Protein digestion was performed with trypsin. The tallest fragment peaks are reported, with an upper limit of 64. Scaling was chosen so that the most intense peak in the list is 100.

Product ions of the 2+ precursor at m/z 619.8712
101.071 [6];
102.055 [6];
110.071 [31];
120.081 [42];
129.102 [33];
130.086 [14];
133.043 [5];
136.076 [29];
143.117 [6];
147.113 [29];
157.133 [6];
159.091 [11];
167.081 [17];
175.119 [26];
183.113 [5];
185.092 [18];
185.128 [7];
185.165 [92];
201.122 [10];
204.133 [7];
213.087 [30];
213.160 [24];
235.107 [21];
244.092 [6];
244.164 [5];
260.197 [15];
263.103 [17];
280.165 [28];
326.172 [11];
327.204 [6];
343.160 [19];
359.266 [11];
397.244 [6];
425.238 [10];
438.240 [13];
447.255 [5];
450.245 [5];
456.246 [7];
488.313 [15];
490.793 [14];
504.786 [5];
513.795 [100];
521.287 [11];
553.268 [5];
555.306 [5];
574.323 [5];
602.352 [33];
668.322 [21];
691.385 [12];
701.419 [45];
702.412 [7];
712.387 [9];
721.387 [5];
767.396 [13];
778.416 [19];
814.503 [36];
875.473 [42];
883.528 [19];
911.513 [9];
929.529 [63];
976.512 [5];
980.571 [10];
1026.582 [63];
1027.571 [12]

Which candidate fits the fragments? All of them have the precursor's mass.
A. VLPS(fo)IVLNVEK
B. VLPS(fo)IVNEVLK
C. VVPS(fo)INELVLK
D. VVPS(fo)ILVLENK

Option B.

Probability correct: 0.90
Assigned peaks: {"513.795": "y9^2", "185.165": "a2", "1026.582": "y9", "929.529": "y8", "701.419": "y6", "814.503": "y7", "129.102": "y1-H2O", "602.352": "y5", "213.087": "int. PS(fo)", "147.113": "y1", "213.160": "b2", "668.322": "int. PS(fo)IVNE", "343.160": "int. VNE", "185.092": "int. PS(fo)-CO", "260.197": "y2", "488.313": "y4", "130.086": "y1-NH3", "326.172": "int. LPS(fo)", "359.266": "y3", "425.238": "b4", "911.513": "y8-H2O", "456.246": "int. IVNE", "102.055": "imm E", "397.244": "a4", "327.204": "int. IVN", "244.092": "int. NE", "504.786": "y9-H2O^2"}